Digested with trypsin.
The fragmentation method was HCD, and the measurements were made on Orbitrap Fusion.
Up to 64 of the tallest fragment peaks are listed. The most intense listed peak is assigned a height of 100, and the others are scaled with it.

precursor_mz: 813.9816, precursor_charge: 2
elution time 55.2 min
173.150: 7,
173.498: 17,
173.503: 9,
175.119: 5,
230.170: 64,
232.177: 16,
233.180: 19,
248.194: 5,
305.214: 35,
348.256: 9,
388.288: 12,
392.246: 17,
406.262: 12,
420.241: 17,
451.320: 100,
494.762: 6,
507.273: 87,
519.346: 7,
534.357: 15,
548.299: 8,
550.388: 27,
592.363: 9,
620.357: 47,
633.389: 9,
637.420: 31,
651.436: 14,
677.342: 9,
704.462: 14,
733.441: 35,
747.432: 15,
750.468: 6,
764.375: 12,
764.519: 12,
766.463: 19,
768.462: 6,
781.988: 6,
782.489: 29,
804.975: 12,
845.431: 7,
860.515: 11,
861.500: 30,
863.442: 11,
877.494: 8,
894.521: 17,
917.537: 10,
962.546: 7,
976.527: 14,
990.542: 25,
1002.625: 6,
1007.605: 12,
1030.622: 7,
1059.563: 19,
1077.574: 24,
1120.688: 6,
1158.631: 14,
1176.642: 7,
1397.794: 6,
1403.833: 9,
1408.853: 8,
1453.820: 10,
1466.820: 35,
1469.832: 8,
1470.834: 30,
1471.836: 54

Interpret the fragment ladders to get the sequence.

Converting the precursor at m/z 813.9816 (2+) to neutral mass gives 1625.949 Da.

y ladder as read from the C-terminus, with water plus a proton (19.018) as the base:
y1 451.320: +432.302 = K(+304.21)
y2 550.388: +99.068 = V
y3 651.436: +101.048 = T
y4 764.519: +113.083 = L/I
Spacing between the final y ion and MH+: 862.44 = residues left unassigned

b ladder, starting at 1.007 for a proton, read from the N-terminus:
b1 420.241: +419.234 = D with the terminal +304.21
b 548.299: +128.058 = a gap that may be Q, or A + G (this step gives no order)
b 677.342: +129.043 = E
b 764.375: +87.033 = S
b 863.442: +99.067 = V
b 976.527: +113.085 = L/I
b 1077.574: +101.047 = T
b 1176.642: +99.068 = V
From the final b ion to the whole peptide (MH+ minus water): 432.30 = K(+304.21)

The steps fix (tmtpro)-D<gap 128.058>ESVLTVK(tmtpro), where a mass stands for residues that they leave open. Leu and Ile weigh the same, so both are written L.

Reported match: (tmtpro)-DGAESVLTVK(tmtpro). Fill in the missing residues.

128.058: GA, 128.059 by calculation
The peptide's calculated mass is 1625.949 Da.

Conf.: firm, 99%
Fragment assignments: 451.320 [y1], 550.388 [y2], 651.436 [y3], 764.519 [y4], 420.241 [b1], 548.299 [b3], 677.342 [b4], 764.375 [b5], 863.442 [b6], 976.527 [b7], 1077.574 [b8], 1176.642 [b9], 845.431 [b6-H2O], 1059.563 [b8-H2O], 1158.631 [b9-H2O], 392.246 [a1], 804.975 [p-H2O(2+)], 305.214 [cleaved tag]